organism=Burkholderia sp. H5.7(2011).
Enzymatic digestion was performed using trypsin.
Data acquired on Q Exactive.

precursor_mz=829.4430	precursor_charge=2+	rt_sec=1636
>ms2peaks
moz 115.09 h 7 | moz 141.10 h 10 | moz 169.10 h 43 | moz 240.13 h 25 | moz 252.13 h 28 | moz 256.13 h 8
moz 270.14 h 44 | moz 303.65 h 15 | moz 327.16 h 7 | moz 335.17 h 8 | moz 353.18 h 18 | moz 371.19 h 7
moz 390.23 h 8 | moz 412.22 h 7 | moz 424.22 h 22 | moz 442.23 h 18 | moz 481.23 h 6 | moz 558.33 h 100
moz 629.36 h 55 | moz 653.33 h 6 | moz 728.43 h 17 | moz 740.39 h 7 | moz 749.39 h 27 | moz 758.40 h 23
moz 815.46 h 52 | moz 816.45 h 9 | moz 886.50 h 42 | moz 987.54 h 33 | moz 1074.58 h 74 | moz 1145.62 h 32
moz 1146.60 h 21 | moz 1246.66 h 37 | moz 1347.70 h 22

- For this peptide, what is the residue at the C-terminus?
  K (lysine).

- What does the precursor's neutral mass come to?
  The expression (m/z − 1.00728) × 2 evaluates to 1656.871 Da.

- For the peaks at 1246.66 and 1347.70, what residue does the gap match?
  A difference of 101.04 is observed; it matches threonine (T), residue mass 101.05.

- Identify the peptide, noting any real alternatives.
  1. AAPATTASTASVAPASGVK | 0.99

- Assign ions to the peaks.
  y4 (390.23), y6 (558.33), y7 (629.36), y8 (728.43), y9 (815.46), y10 (886.50), y11 (987.54), y12 (1074.58), y13 (1145.62), y14 (1246.66), y15 (1347.70), y17++ (758.40), b3 (240.13), b5 (412.22), y17-H2O++ (749.39), b8-H2O (653.33), a2 (115.09), internal AP-CO (141.10), internal AP (169.10), internal PAT-H2O (252.13), internal PAS (256.13), internal PAT (270.14), internal PATT (371.19), internal PATTA (442.23)

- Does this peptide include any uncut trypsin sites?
  No missed sites.

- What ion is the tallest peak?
  The ion at m/z 558.33 is y6, corresponding to the last 6 residues (PASGVK), charge 1+.

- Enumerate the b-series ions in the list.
  b3 and b5.